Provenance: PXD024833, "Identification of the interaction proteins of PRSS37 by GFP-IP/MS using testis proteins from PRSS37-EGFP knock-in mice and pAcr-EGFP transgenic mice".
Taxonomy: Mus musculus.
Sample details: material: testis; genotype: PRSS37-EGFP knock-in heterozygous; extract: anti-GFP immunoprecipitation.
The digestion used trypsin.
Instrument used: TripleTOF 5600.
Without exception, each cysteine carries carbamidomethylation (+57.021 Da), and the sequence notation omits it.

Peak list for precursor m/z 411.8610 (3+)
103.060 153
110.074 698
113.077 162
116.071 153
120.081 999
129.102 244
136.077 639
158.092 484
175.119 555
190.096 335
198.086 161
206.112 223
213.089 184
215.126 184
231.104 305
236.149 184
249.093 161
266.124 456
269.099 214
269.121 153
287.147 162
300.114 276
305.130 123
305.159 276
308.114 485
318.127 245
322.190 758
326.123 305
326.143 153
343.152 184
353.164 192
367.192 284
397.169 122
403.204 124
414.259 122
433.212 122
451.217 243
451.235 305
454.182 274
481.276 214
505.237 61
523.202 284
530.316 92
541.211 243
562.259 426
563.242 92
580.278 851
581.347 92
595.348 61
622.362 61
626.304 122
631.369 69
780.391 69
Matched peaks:
* 110.074 = Imm-H
* 120.081 = Imm-F
* 158.092 = y1-NH3
* 175.119 = y1
* 266.124 = int HQ
* 305.159 = y2-NH3
* 308.114 = b3-H2O
* 322.190 = y2
* 326.123 = b3
* 433.212 = y3-H2O
* 451.235 = y3
* 454.182 = b4
* 523.202 = b5-H2O
* 541.211 = b5
* 562.259 = y4-H2O
* 563.242 = y4-NH3
* 580.278 = y4
* 780.391 = y6
Candidate sequences:
1) GMHQSIEEFR (very high)
Monoisotopic mass: 1232.5608 Da
Explained intensity: 54%
Bonds covered: 7 of 9
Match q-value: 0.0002
Measured neutral mass: 1232.561 Da
Order taken from the database: G1-H3